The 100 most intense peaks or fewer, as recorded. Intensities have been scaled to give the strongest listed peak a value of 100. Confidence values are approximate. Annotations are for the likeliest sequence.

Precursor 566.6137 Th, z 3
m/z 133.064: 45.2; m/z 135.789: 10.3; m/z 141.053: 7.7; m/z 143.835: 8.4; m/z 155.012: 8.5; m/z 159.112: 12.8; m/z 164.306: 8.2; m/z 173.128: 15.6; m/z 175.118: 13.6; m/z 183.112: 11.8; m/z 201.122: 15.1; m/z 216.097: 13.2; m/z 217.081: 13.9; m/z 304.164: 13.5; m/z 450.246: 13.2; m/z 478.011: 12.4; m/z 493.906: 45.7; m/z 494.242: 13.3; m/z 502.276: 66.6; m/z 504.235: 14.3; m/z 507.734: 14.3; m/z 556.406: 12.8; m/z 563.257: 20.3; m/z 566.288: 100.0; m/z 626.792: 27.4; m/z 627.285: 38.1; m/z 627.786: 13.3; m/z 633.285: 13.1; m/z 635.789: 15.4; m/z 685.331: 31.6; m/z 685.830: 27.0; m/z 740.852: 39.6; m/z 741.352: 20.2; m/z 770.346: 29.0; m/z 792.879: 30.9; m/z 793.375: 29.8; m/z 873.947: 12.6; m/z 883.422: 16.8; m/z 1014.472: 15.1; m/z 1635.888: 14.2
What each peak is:
- 175.118: y1
- 304.164: y2
- 504.235: y4
- 633.285: y5
- 770.346: y6
- 883.422: y7
- 1014.472: y8
- 507.734: y8^2+
- 635.789: y10^2+
- 685.331: y11^2+
- 792.879: y13^2+
- 201.122: b2
- 563.257: y9-17^2+
- 626.792: y10-18^2+
- 627.285: y10-17^2+
- 740.852: y12-17^2+
- 183.112: b2-18
- 173.128: a2
- 216.097: internal-SQ
- 627.786: y10-17^2+ isotope
- 685.830: y11^2+ isotope
- 741.352: y12-17^2+ isotope
- 793.375: y13^2+ isotope
Possible sequences:
* LSQVQQMLHEAEER, probability 99%
Modified residues: none
Explained intensity: 54%
Precursor neutral mass: 1696.819 Da

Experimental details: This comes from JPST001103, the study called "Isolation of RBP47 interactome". The biological source of the sample is Arabidopsis thaliana. Conditions of this sample: material: leaf; extract: anti-GFP immunoprecipitate, on-bead tryptic digest. Digest: trypsin. Spectra were acquired on LTQ Orbitrap.